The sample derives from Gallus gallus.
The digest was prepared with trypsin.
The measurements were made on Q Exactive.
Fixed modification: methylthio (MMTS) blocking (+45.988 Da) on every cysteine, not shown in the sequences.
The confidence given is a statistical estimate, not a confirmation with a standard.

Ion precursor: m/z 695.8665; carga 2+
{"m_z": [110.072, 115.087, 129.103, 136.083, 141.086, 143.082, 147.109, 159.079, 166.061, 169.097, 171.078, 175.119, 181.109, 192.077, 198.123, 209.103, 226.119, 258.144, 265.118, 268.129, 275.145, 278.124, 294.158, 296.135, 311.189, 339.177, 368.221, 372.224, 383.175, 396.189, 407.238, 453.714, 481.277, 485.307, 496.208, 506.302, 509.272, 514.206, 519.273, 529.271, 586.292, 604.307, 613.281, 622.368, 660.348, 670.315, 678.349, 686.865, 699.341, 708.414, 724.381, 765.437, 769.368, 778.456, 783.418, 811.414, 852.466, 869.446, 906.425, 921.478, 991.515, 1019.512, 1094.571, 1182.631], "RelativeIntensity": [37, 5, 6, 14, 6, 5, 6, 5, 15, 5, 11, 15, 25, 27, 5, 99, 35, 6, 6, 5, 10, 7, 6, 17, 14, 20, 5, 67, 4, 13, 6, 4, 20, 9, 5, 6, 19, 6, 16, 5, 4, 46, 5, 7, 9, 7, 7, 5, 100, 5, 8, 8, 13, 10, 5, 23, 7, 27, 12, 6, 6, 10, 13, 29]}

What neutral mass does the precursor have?
The calculation (m/z − 1.00728) × 2 returns 1389.718 Da.

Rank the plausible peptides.
AHSSMVGVHLPQK (confidence 99%)

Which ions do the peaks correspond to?
209.103: b2, 372.224: y3, 110.072: immonium H, 1182.631: y11, 181.109: a2, 296.135: b3, 769.368: b8, 906.425: b9, 778.456: y7, 1019.512: b10, 485.307: y4, 660.348: y12^2, 622.368: y5, 278.124: b3-H2O, 258.144: y2-NH3, 407.238: int. GVHL, 129.103: y1-H2O, 294.158: int. GVH, 514.206: b5, 991.515: a10, 686.865: precursor-H2O^2, 613.281: b6, 453.714: b9^2

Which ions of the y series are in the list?
y3, y4, y5, y7, y11 and y12.

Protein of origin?
Phosphoglycerate kinase (PGK, P51903), residues 172 to 184 (not unique: other genes encoding it, 1).

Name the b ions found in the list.
b2, b3, b5, b6, b8, b9 and b10.